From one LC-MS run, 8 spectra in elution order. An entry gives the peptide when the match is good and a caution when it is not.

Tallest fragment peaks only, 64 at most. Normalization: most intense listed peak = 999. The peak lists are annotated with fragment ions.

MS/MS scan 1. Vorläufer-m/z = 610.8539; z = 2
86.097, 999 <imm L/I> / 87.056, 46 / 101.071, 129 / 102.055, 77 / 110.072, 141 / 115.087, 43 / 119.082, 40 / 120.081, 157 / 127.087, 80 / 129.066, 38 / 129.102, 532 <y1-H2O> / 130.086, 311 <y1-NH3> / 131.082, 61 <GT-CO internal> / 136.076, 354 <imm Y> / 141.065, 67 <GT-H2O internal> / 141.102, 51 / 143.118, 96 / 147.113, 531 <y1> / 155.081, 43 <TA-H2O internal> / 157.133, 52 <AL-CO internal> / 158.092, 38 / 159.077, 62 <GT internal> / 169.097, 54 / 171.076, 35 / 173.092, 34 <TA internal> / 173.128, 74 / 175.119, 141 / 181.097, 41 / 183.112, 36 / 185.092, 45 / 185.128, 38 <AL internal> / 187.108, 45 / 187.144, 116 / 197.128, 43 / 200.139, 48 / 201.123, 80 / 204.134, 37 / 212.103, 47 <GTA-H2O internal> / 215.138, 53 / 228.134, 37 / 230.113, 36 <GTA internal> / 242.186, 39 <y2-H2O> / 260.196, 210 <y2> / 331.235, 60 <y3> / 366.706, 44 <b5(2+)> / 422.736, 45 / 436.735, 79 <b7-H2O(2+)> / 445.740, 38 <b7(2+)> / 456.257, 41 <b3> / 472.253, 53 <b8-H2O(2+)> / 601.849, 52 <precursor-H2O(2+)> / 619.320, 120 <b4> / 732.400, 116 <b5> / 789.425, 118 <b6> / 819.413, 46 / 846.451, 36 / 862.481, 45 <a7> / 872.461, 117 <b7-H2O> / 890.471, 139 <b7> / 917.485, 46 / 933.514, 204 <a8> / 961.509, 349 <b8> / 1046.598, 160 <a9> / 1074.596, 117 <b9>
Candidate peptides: {"RLE[Carbamidomethyl]YLGTALK": "55%", "[Carbamidomethyl]-RLEYLGTALK": "10%"}
Same sequence; the site is what is uncertain.

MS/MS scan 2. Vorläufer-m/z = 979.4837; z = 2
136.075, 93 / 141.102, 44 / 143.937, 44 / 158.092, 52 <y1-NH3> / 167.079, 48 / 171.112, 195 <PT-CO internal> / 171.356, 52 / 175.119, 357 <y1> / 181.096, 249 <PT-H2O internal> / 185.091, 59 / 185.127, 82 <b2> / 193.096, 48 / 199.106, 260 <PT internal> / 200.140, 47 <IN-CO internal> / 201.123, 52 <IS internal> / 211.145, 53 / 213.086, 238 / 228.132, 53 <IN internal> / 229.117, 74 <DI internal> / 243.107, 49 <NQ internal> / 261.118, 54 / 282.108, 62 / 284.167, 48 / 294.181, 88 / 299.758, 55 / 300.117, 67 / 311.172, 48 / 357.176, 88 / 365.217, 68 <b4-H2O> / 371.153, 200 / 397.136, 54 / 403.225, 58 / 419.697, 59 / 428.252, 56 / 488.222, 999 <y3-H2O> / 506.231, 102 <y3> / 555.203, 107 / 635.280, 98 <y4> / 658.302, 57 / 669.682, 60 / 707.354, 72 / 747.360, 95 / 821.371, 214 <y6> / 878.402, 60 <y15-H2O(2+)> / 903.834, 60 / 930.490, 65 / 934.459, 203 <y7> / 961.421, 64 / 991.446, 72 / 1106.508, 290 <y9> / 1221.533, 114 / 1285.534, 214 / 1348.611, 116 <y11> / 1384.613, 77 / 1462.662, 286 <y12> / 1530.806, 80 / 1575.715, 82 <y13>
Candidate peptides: {"IAPTINNQGDISVEW[Oxidation]ER": "75%"}

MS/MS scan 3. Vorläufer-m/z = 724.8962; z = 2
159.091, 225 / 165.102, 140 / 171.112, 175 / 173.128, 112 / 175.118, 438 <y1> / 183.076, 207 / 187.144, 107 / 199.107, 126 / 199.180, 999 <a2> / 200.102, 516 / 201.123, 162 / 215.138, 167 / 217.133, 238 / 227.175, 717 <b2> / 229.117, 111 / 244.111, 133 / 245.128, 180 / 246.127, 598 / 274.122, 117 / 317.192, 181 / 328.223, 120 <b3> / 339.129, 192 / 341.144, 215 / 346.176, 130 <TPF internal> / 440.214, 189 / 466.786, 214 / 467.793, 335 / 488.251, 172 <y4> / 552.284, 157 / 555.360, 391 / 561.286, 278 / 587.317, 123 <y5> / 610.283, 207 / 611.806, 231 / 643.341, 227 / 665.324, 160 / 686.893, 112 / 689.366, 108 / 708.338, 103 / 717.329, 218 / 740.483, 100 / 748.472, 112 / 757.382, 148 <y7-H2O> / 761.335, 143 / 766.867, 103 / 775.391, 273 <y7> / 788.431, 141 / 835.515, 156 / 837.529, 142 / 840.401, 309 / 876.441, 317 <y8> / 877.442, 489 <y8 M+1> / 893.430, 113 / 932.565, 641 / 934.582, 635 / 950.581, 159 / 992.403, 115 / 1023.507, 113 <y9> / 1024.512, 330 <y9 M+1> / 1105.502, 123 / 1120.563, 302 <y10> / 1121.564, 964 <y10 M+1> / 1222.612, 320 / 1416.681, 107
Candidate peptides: {"LITPFTSTVSPER isolated at M+1": "99%"}
Bonds covered: 8 of 12 | Order not fixed by the main ion series: S7-T8, S10-E12

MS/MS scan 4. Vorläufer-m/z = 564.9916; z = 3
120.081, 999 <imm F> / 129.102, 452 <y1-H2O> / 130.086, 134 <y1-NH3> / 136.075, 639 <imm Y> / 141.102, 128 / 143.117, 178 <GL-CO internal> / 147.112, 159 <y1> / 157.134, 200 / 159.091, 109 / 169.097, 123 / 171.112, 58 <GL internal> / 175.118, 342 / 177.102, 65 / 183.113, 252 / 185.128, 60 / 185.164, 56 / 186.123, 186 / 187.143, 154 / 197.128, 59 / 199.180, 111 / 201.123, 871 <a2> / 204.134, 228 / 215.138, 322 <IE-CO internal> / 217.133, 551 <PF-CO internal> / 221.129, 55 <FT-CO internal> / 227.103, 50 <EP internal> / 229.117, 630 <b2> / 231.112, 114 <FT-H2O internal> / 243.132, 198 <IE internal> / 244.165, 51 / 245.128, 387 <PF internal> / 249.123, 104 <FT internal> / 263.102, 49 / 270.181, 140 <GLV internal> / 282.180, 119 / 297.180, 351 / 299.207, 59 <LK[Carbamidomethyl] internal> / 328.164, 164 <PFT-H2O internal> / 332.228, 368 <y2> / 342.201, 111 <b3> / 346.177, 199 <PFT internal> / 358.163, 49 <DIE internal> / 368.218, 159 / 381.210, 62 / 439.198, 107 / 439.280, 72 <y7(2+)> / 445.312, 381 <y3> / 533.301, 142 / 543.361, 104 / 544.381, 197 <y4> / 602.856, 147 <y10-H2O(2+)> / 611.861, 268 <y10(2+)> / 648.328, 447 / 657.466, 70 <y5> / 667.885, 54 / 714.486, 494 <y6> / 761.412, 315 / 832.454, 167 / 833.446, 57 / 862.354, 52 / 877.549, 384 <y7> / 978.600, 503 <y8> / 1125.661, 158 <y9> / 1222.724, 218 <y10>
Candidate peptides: {"LDIEPFTYGLVLK[Carbamidomethyl]K": "75%"}

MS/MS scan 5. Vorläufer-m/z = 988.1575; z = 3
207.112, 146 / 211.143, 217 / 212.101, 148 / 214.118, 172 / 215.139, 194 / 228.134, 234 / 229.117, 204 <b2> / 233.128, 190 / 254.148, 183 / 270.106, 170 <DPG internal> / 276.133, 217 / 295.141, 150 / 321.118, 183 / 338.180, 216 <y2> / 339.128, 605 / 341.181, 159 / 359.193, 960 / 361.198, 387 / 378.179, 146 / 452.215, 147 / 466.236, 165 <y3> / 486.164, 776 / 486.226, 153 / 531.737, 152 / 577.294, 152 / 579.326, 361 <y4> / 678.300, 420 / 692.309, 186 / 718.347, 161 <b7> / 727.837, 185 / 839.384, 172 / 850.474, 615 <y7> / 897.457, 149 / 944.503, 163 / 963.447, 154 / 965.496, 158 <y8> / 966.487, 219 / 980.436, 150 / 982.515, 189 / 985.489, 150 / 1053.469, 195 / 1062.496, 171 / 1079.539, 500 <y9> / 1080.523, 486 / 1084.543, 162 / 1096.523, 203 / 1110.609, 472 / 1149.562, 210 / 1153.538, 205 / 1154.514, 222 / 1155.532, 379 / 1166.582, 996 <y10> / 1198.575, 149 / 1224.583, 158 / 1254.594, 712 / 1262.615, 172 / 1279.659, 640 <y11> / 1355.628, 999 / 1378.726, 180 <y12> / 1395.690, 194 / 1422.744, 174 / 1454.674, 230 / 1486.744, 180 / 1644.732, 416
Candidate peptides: {"LDPGPTHLDTC[Carbamidomethyl]TFQVLSNDGTILQYR isolated at M+1": "90%"}
Bonds covered: 11 of 25 | Order not fixed by the main ion series: L1-D2, P3-H7, L8-Q14, G20-I22, Y25-R26

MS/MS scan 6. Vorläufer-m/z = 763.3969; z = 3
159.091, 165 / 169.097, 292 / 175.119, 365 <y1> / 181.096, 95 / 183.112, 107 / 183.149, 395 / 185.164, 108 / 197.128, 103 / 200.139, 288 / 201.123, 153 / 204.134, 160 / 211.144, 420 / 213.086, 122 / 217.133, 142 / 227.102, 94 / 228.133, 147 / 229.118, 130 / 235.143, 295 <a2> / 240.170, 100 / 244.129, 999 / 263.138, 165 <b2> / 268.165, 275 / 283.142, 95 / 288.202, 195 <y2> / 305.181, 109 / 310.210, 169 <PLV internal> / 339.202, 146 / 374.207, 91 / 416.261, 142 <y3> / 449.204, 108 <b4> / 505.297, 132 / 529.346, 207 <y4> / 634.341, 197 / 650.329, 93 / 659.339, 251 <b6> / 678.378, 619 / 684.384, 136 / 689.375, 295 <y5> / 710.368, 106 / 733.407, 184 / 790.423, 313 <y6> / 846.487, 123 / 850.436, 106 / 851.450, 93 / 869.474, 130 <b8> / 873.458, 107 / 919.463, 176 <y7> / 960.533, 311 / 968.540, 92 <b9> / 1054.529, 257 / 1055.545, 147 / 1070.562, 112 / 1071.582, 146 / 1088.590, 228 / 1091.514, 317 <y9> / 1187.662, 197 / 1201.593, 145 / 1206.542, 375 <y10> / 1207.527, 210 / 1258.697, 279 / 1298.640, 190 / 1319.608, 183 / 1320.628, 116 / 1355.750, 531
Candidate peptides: {"YVGEPIPLVLDGDETC[Carbamidomethyl]LQLR isolated at M+1": "99%"}
Bonds covered: 14 of 19 | Order not fixed by the main ion series: Y1-V2, G3-E4, P5-I6, P7-L8, G12-D13

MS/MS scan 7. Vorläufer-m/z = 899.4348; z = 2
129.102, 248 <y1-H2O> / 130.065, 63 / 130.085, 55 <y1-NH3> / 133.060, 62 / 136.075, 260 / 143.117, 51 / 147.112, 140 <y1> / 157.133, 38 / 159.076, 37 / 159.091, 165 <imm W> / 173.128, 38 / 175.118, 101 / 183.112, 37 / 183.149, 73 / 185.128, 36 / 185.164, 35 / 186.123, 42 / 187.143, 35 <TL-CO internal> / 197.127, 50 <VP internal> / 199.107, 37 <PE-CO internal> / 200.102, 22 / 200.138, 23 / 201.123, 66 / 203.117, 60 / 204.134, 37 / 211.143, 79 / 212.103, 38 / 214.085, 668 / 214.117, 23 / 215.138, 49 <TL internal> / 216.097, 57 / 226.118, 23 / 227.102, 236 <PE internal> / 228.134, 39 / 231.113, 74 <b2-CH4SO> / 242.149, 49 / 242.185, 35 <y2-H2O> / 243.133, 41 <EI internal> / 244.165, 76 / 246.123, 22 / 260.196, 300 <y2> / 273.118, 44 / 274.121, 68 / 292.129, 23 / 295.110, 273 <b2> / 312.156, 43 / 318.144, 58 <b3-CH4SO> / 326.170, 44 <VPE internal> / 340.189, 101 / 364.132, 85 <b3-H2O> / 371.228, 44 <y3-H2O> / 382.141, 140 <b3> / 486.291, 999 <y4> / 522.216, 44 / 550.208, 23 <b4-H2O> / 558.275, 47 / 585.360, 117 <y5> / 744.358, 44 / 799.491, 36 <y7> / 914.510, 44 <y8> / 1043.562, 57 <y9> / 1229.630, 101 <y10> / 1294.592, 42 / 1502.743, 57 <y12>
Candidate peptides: {"FM[Oxidation]SWWEDTLVPEIK isolated at M+1": "99%"}
Bonds covered: 10 of 13 | Order not fixed by the main ion series: F1-M2, T8-L9, P11-E12

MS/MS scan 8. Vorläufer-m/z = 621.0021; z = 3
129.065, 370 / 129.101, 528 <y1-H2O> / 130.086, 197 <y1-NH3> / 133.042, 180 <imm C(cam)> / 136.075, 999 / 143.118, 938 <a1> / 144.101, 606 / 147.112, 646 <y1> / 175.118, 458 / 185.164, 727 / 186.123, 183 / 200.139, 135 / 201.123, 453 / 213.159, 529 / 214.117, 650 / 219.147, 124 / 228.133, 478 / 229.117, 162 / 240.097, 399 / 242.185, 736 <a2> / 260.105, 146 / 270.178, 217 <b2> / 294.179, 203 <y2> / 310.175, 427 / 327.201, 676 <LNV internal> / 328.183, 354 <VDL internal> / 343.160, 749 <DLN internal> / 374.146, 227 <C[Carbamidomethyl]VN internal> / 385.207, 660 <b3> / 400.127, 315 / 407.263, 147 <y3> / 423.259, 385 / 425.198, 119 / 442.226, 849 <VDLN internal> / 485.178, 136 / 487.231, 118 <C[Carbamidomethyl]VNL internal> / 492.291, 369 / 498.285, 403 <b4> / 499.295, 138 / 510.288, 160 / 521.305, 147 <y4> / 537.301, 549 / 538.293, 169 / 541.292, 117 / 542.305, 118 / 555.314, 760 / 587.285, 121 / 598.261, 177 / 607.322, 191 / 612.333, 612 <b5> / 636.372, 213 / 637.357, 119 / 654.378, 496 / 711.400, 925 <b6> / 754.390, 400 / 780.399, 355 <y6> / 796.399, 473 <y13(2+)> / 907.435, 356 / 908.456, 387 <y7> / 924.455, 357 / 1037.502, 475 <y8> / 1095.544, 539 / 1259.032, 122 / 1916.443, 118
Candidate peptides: {"[Carbamidomethyl]-LVDLNVIEQC[Carbamidomethyl]VNLFK": "55%", "LVD[Carbamidomethyl]LNVIEQC[Carbamidomethyl]VNLFK": "5%"}
Same sequence; the site is what is uncertain.

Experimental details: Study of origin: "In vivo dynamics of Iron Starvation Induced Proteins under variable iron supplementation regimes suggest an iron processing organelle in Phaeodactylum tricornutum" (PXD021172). The material is from Phaeodactylum tricornutum. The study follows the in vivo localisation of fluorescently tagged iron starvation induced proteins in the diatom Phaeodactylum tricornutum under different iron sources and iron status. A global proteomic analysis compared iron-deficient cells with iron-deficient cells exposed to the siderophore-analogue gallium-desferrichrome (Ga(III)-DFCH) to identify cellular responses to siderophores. Cells grown in Mf medium, then 3 days iron-deficient ± 1 µM Ga(III)-DFCH; sonication with digitonin, acetone precipitation, trypsin digestion, ZipTip desalting; nanoLC C18 50 cm, 2 h gradient, Q Exactive Plus, HCD Top20 DDA. The sample: material: cells. The protease here was trypsin. The measurements were made on Q Exactive Plus.